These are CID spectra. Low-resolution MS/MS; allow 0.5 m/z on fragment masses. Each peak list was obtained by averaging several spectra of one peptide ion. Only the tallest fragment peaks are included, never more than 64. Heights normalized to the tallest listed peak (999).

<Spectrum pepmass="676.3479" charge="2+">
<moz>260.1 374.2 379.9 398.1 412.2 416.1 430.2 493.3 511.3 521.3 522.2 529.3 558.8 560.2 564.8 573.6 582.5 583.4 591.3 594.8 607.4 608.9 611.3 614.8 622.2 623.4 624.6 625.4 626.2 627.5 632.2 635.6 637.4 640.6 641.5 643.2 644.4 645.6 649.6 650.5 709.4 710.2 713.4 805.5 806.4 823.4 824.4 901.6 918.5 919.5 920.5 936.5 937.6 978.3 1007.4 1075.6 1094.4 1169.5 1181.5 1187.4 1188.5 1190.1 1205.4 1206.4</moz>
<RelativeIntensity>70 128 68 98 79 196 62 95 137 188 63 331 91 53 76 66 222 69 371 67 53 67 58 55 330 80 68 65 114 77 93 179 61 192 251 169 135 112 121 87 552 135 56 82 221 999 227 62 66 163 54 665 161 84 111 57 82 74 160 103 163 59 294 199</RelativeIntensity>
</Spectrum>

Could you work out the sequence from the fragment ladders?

The neutral mass is 1350.681 Da for the 2+ precursor at m/z 676.3479.

Here is the y series, read from the C-terminus and starting from water plus a proton (19.018):
y2 260.1: +241.1 = a gap that fits K/Q + L/I (order open)
y3 374.2: +114.1 = N
y4 521.3: +147.1 = a gap consistent with F, or M(+15.99)
y5 622.2: +100.9 = T
y6 709.4: +87.2 = S
y7 823.4: +114.0 = N
y8 936.5: +113.1 = L/I
y9 1007.4: +70.9 = A
y10 1094.4: +87.0 = S
y11 1181.5: +87.1 = S
Taking the last y ion from MH+ leaves 170.2 = a gap that fits A + V, or G + L/I (order open)

b series read N-terminus first; origin at a proton (1.007):
b(n) 416.1: +415.1 = a gap of unknown composition
b(n) 529.3: +113.2 = L/I
b(n) 643.2: +113.9 = N
b(n) 978.3: +335.1 = a gap of unknown composition
b(n) 1205.4: +227.1 = a gap that fits A + R, or K/Q + V, or L/I + N (order open)
Whole peptide (MH+, less water) minus the last b ion: 128.3 = K/Q

Between the cleavages of b 1205.4 and y 260.1, by the precursor mass: 112.8 = L/I

Together the steps give [gap 170.2]SSALNST[gap 147.1]NL(K/Q), with each open stretch written as its mass. Leu and Ile weigh the same, so both are written L.

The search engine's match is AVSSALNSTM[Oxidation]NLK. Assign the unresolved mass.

170.2: AV, 170.106 by calculation
147.1: M[Oxidation], 147.035 by calculation
Calculated mass 1350.681 Da; observed 1350.681 Da.

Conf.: firm, 99%
Explained peaks: 260.1 (y2) | 374.2 (y3) | 398.1 (b5-18) | 412.2 (y7^2) | 416.1 (b5) | 511.3 (b6-18) | 521.3 (y4) | 522.2 (y4 M+1) | 529.3 (b6) | 591.3 (y11^2) | 622.2 (y5) | 626.2 (b7-17) | 643.2 (b7) | 709.4 (y6) | 713.4 (b8-17) | 806.4 (y7-17) | 823.4 (y7) | 824.4 (y7 M+1) | 918.5 (y8-18) | 919.5 (y8-17) | 920.5 (y8-17 M+1) | 936.5 (y8) | 937.6 (y8 M+1) | 978.3 (b10) | 1007.4 (y9) | 1075.6 (b11-17) | 1094.4 (y10) | 1181.5 (y11) | 1187.4 (b12-18) | 1188.5 (b12-17) | 1205.4 (b12) | 1206.4 (b12 M+1)